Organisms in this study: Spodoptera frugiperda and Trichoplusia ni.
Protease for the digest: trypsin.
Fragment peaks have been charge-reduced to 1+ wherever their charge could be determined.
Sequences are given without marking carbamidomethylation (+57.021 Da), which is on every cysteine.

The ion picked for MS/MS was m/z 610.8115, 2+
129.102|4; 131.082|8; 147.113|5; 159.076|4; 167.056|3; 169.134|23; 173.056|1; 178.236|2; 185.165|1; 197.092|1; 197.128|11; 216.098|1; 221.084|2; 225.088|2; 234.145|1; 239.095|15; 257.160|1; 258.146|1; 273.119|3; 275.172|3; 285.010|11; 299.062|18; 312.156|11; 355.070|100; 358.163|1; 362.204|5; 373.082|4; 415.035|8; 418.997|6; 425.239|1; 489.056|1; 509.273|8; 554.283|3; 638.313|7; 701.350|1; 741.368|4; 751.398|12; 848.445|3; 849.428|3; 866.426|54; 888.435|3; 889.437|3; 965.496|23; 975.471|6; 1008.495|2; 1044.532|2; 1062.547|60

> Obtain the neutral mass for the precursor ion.
The calculation (m/z − 1.00728) × 2 returns 1219.608 Da.

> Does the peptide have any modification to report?
No, none.

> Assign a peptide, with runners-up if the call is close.
SAPVDLEFSQK
Probability: 99%
Not ruled out: none

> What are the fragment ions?
y1 147.113, y2 275.172, y3 362.204, y4 509.273, y5 638.313, y6 751.398, y7 866.426, y8 965.496, y9 1062.547, b2 159.076, y1-H2O 129.102, y2-H2O 257.160, y2-NH3 258.146, y9-H2O 1044.532, a2 131.082, internal PV-CO 169.134, internal PV 197.128, internal SQ 216.098, internal PVD 312.156, internal DLE 358.163, internal PVDL 425.239, internal PVDLE 554.283, internal PVDLEF 701.350

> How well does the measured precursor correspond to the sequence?
The error is 0.0 ppm relative to the theoretical m/z of 610.8115.

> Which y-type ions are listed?
y1, y2, y3, y4, y5, y6, y7, y8 and y9.

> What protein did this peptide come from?
SFRICE_004371 (SFRICE_004371, A0A2H1WL09, Spodoptera frugiperda), residues 354 to 364 (shared; other genes: 2).